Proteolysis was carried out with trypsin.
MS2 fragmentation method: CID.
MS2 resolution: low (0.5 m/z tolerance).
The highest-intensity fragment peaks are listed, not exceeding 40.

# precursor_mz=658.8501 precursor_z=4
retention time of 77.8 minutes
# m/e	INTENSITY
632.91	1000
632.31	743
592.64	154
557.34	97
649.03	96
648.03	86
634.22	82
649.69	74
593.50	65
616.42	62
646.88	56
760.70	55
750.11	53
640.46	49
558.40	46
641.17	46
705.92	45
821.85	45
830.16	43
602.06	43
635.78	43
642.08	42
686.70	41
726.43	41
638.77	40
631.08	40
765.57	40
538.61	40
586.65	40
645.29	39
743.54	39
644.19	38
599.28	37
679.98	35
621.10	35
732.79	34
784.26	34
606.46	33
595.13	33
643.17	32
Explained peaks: 557.34: y11++ | 592.64: y12++ | 648.03: y19+++
Best hit: SKEEAFDAICQLIAGKEPANIGVTK
Confidence: 50%
Other candidates: something unlisted, probability 50%
Measured neutral mass: 2631.371 Da